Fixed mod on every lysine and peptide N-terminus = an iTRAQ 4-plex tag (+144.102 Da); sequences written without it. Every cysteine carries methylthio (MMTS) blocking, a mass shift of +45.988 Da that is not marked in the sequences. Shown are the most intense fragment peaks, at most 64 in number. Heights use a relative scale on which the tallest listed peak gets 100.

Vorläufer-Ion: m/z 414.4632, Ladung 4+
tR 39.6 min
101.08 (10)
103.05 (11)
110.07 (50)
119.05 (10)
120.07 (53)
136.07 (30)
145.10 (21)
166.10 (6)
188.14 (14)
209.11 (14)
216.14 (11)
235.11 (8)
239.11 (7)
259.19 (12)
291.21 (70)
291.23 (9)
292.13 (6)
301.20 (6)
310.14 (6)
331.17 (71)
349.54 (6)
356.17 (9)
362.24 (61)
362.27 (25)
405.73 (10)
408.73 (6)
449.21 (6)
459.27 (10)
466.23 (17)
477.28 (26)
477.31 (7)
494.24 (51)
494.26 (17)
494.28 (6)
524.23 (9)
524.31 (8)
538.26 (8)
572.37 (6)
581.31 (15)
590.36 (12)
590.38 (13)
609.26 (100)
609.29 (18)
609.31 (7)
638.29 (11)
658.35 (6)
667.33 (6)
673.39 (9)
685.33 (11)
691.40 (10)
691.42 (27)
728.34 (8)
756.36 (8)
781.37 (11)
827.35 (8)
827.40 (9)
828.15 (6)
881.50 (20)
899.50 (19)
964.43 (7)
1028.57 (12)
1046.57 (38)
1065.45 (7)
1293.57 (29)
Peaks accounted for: 477.28 [y3 +DAK], 590.36 [y4 +L], 691.42 [y5 +T], 899.50 [y7 +AH], 1046.57 [y8 +F], 581.31 [y9^2+ +D], 494.24 [b3 +ADY], 609.26 [b4 +D], 964.43 [b7 +FAH], 1293.57 [b10 +TLD], 459.27 [y3-18], 673.39 [y5-18], 405.73 [y6-18^2+], 881.50 [y7-18], 1028.57 [y8-18], 524.23 [b8-18^2+], 638.29 [b10-18^2+], 466.23 [a3]
Call: ADYDFAHTLDAK
Confidence: 99%
Chemical formula: C69[13C]6H111N17[15N]2O23; Monoisotopic mass: 1653.8242 Da; Share of listed intensity explained: 37%; Backbone bonds with an ion: 7 of 11; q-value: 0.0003; Observed mass: 1653.824 Da

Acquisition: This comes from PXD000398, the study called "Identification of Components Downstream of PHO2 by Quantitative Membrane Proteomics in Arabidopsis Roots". Sampled organism(s): Arabidopsis thaliana. Experimental condition: material: root; fraction: SCX fraction 48. The proteins were cleaved with trypsin. Instrument: TripleTOF 5600.